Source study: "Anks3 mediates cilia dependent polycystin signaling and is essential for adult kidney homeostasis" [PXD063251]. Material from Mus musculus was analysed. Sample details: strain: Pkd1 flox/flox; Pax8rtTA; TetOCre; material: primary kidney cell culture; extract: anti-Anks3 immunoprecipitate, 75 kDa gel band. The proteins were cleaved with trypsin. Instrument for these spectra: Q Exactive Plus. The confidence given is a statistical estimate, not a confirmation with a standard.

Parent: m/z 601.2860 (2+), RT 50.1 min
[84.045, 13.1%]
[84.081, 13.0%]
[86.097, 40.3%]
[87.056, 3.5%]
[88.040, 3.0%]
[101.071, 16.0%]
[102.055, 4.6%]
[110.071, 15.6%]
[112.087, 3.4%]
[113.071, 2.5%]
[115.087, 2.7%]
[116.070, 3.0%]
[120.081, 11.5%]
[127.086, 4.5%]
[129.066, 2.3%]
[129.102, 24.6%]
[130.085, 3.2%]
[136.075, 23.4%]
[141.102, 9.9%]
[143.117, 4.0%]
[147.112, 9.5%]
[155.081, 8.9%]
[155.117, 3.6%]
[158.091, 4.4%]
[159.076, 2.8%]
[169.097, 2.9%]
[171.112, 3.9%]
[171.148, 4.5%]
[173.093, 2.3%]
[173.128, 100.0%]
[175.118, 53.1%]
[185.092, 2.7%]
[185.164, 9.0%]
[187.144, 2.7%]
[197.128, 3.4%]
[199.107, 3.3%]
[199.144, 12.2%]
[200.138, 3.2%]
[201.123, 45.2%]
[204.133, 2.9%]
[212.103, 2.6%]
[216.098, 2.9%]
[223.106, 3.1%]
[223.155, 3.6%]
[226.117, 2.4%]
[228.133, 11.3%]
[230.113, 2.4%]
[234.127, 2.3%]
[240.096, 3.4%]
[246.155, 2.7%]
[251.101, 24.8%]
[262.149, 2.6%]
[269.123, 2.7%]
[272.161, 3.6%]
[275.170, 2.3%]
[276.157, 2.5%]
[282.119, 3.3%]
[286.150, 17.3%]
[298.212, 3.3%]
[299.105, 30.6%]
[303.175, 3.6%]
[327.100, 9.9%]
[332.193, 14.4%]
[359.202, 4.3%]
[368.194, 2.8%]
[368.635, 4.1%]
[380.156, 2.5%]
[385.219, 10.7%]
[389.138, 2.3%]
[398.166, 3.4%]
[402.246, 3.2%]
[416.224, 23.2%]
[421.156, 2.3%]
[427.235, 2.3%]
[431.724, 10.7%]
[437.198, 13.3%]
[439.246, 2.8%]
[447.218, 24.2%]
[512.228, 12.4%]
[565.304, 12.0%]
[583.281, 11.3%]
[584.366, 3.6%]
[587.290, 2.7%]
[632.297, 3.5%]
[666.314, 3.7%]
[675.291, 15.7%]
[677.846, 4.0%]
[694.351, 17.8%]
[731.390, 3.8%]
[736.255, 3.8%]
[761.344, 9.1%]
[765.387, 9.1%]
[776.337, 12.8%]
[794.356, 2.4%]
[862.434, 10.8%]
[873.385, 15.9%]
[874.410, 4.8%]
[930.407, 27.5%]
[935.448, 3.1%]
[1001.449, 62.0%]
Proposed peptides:
1) TVAGPTYYC(pam)R (0.75)
Measured neutral mass: 1200.557 Da
Explained peaks: 112.087 is immonium R-NH3; 136.075 is immonium Y; 158.091 is y1-NH3; 173.128 is a2; 175.118 is y1; 201.123 is b2; 226.117 is internal-AGP; 228.133 is internal-VAG; 272.161 is b3; 380.156 is y5-NH3(2+); 437.198 is y6(2+); 512.228 is y3; 675.291 is y4; 776.337 is y5; 873.385 is y6; 930.407 is y7; 1001.449 is y8